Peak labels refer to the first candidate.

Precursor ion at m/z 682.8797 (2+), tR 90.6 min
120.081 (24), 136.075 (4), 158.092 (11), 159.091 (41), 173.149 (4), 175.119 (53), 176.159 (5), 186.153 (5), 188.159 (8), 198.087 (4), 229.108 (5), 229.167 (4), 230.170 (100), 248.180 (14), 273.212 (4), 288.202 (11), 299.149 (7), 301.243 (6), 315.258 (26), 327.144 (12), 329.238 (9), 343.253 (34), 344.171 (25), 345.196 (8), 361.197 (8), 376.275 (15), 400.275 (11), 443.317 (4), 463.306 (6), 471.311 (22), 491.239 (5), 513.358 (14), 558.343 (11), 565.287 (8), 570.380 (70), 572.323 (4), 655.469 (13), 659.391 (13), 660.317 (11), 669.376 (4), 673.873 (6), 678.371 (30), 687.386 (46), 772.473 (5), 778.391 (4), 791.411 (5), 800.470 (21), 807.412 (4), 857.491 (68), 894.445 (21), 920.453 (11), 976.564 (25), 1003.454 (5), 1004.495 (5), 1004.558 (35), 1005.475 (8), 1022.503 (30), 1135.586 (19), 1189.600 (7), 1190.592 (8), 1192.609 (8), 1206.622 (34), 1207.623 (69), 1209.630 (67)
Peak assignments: 120.081 Imm-F | 158.092 y1-NH3+ | 159.091 Imm-W | 175.119 y1+ | 230.170 cleaved tag | 315.258 a1+ | 343.253 b1+ | 344.171 y2-NH3+ | 361.197 y2+ | 443.317 a2+ | 471.311 b2+ | 491.239 y3-NH3+ | 558.343 b3+ | 565.287 y4+ | 659.391 a4+ | 669.376 b4-H2O+ | 673.873 prec-H2O++ | 678.371 y5+ | 687.386 b4+ | 772.473 a5+ | 800.470 b5+ | 807.412 y6+ | 857.491 b6+ | 894.445 y7+ | 976.564 a7+ | 1004.495 y8-H2O+ | 1004.558 b7+ | 1005.475 y8-NH3+ | 1022.503 y8+
Peptide candidates: {"[TMT6plex]-LQSELGFWR": "99%"}
Theoretical neutral mass: 1363.7451 Da; Source protein: S-adenosylmethionine mitochondrial carrier protein homolog (CG4743, Q9VBN7); Location: 41-49

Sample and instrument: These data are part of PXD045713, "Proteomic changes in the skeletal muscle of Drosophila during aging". This sample is of Drosophila melanogaster origin. Sample conditions: run type: fraction series; strain: w1118; material: thorax (skeletal muscle), male; mixed conditions: age 1 week and 8 weeks; fraction: 3. enzyme=trypsin. Note that the data were acquired on Orbitrap Fusion with HCD fragmentation.